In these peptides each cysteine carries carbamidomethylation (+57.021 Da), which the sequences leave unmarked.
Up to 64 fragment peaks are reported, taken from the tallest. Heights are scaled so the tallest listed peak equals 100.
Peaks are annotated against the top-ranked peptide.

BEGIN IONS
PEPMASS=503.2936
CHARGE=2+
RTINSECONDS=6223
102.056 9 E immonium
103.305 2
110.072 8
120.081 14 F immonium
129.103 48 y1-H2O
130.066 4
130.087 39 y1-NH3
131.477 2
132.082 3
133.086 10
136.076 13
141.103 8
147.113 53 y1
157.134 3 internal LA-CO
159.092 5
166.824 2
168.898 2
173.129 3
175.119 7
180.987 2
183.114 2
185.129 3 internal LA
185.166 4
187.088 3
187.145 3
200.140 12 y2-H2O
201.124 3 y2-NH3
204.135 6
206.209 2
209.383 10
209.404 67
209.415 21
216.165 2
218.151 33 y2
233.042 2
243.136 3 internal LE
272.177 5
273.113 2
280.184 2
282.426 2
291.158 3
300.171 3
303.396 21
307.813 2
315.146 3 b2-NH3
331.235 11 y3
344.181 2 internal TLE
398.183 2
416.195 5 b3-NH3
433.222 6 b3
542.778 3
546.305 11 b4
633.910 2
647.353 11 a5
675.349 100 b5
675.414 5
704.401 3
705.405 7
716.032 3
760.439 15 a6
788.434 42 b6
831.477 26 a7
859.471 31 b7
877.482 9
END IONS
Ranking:
* (fo)-RFTLELAK: leaning
* RFEELLAK: doubtful
Measured neutral mass: 1004.573 Da

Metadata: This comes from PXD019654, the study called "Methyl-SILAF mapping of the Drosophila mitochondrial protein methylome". organism=Drosophila melanogaster. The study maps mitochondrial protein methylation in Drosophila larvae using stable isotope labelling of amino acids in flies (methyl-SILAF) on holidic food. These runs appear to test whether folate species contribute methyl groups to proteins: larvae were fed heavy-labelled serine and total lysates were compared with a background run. Proteolysis: trypsin. MS2 fragmentation method: HCD.